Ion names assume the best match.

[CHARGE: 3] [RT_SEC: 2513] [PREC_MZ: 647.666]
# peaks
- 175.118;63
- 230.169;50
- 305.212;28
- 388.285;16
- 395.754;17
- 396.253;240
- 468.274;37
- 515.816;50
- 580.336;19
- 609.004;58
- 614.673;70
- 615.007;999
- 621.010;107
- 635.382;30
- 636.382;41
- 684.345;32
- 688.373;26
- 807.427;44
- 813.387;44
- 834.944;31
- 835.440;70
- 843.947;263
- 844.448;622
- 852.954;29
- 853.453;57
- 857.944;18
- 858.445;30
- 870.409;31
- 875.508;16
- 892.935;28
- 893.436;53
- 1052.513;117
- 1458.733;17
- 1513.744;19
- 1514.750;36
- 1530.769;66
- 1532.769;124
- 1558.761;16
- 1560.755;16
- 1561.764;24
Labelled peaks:
175.118: y1 +R
396.253: y4(2+) +PSK(tmtpro)
468.274: b1 +(tmtpro)-Y
684.345: b3 +SE
813.387: b4 +E
870.409: b5 +G
515.816: y7-H3PO4(2+)
580.336: y8-H3PO4(2+)
688.373: y10-H3PO4(2+)
1052.513: b7-H3PO4
834.944: b10-H3PO4(2+)
615.007: prec-H3PO4(3+)
305.212: whole tag
Top hit: (tmtpro)-YSEEGLS(ph)PSK(tmtpro)R [98%]
Formula: C69[13C]14H136N17[15N]4O29P
Explained intensity: 47%
Precursor neutral mass: 1939.976 Da

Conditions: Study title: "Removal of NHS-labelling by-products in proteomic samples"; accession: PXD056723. The study covers Homo sapiens and Bos taurus. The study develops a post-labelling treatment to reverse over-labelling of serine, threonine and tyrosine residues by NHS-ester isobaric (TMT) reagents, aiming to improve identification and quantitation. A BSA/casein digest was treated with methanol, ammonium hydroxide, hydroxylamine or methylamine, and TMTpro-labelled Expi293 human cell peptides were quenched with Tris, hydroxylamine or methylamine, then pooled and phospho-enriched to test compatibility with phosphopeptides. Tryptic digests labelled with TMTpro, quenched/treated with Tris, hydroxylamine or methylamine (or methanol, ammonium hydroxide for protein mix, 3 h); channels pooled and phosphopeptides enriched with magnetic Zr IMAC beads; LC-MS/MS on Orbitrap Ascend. The sample: strain: Expi293; material: cell line tryptic peptides; treatment: pooled quench conditions; extract: phosphopeptide enriched (Zr IMAC); pooled channels: Tris, hydroxylamine, methylamine quench. Peptides were generated by digestion with trypsin. Fragmentation was carried out by HCD, with Orbitrap Ascend as the instrument.